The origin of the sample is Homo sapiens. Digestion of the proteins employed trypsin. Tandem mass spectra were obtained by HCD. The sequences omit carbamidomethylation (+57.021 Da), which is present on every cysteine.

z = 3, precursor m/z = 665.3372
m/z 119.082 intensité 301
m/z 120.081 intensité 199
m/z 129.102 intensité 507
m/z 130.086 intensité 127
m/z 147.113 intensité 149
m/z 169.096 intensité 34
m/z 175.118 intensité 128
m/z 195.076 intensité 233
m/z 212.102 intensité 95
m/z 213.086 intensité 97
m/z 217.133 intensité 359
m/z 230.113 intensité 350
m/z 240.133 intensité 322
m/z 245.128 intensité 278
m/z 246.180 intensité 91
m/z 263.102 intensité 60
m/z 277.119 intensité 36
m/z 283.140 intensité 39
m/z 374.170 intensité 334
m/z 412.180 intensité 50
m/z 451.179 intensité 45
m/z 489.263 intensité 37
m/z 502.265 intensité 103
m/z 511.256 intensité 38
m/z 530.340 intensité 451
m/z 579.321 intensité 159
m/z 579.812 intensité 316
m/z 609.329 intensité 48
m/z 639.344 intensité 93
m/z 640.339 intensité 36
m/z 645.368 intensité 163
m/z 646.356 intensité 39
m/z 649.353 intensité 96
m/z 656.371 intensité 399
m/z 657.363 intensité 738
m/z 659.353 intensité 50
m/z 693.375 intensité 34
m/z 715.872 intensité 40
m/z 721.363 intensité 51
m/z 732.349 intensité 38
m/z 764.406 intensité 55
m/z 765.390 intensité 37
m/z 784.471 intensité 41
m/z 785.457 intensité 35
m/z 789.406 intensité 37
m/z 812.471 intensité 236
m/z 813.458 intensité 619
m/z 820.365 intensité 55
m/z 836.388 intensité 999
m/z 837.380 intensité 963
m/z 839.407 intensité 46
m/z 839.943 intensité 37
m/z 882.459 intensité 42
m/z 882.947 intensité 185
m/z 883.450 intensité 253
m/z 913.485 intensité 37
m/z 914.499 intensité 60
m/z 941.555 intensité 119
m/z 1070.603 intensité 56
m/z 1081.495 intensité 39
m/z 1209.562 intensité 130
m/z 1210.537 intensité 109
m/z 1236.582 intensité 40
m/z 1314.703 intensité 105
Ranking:
- TQSTFDPFEKPAN(+0.98)QVKR	strong, 95%
Modifications: deamidation on N13; Precursor mass error: -0.4 ppm; Explained intensity: 41%; Bonds covered: 9 of 16; From protein: Cyclin-dependent kinase 14 (CDK14, O94921); Position in protein: 76-92; Neutral mass: 1992.990 Da; Stretches of unproven order: T1-Q2, S3-D6, P11-A12, Q14-K16
Identified fragments: 120.081 = Imm-F, 175.118 = y1, 212.102 = b2-H2O, 213.086 = b2-NH3, 230.113 = b2, 374.170 = internal PFE, 412.180 = internal PAN(+0.98)Q, 451.179 = internal STFD, 502.265 = internal PFEK, 530.340 = y4, 609.329 = y10 2+, 639.344 = internal PAN(+0.98)QVK, 645.368 = y5, 649.353 = y11-NH3 2+, 813.458 = y7, 837.380 = b15-H2O 2+, 882.947 = y15 2+, 883.450 = y15 2+ M+1, 941.555 = y8, 1070.603 = y9, 1314.703 = y11